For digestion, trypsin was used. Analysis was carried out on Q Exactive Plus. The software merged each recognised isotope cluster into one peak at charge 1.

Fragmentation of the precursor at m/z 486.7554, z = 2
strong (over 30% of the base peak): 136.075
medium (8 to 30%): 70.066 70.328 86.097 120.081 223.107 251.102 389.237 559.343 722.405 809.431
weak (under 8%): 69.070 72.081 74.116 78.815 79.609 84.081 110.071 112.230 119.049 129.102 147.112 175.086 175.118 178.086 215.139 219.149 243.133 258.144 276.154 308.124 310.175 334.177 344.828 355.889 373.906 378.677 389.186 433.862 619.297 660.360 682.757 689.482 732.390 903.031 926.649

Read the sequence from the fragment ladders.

Given a precursor m/z of 486.7554 and a charge of 2+, the neutral mass equals 971.496 Da.

Reading from the C-terminal end, the y series starts at water plus a proton (19.018):
y1 147.112: +128.094 = K
y2 276.154: +129.042 = E
y3 389.237: +113.083 = L/I
y5 559.343: +170.106 = a mass that would fit A + V, or G + L/I
y6 722.405: +163.062 = Y
y7 809.431: +87.026 = S
MH+ - last y ion: 163.07 = Y

Sequence with mass gaps: YSY<170.106>LEK. Read L as L or I.

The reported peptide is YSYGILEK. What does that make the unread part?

Gap 170.106 -> GI (170.106)
The peptide's calculated mass is 971.496 Da.

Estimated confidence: secure
Peak assignments:
147.11 → y1
276.15 → y2
389.24 → y3
559.34 → y5
722.41 → y6
809.43 → y7
251.10 → b2
129.10 → y1-H2O
258.14 → y2-H2O
223.11 → a2
215.14 → internal-LE-CO
243.13 → internal-LE
308.12 → internal-SYG
334.18 → internal-YGI
84.08 → imm(K-NH3)
86.10 → imm(L/I)
136.08 → imm(Y)